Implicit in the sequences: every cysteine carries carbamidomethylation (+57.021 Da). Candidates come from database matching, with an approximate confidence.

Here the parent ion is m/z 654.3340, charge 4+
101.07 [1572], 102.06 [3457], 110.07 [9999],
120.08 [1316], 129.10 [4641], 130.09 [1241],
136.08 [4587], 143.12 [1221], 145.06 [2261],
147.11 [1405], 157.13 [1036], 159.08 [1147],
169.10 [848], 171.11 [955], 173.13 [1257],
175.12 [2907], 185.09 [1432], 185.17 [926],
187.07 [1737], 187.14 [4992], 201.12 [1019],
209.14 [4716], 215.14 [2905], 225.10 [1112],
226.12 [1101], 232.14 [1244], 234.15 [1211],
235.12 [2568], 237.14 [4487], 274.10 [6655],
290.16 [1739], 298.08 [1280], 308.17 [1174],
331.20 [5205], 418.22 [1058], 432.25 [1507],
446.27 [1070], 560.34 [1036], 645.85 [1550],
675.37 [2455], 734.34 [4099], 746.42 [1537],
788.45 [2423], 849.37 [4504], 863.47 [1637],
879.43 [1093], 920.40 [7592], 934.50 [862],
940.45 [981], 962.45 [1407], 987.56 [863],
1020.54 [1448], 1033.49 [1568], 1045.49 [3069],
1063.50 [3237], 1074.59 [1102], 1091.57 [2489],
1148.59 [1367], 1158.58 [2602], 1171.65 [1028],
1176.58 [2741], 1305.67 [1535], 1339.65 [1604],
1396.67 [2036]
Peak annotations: 147.11 is y1 | 234.15 is y2 | 331.20 is y3 | 432.25 is y4 | 560.34 is y5 | 675.37 is y6 | 788.45 is y7 | 237.14 is b2 | 308.17 is b3 | 962.45 is b9 | 1063.50 is b10 | 1176.58 is b11 | 1339.65 is b12 | 1396.67 is b13 | 129.10 is y1-H2O | 130.09 is y1-NH3 | 290.16 is b3-H2O | 1045.49 is b10-H2O | 1158.58 is b11-H2O | 209.14 is a2 | 1148.59 is a11 | 143.12 is int. VA-CO | 159.08 is int. GE-CO | 169.10 is int. AP | 171.11 is int. VA | 173.13 is int. TV-CO | 185.09 is int. PS | 187.07 is int. GE | 187.14 is int. TL-CO | 201.12 is int. TV | 215.14 is int. TL | 274.10 is int. GDT | 102.06 is imm(E) | 110.07 is imm(H) | 120.08 is imm(F) | 136.08 is imm(Y)
Proposed peptide: HVAPTFHGDTLYGETTVLDKTPSK
How sure: confident, 99%
Monoisotopic mass: 2613.3075 Da
Precursor mass error: -0.2 ppm
Backbone bonds with an ion: 14 of 23
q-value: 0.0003
Protein match: Bifunctional protein PaaZ (paaZ, A0ABY3YW07)
Location: 92-115
Organism: Streptomyces rimosus
Precursor neutral mass: 2613.307 Da
Stretches of unproven order: H1-V2, P4-D9, E14-V17

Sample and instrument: organism=Streptomyces rimosus subsp. rimosus. Recorded for this sample: material: cells. Enzyme: trypsin. Mass spectrometer: Q Exactive HF. Fragment m/z values are singly charged equivalents where a charge could be assigned, and as recorded otherwise.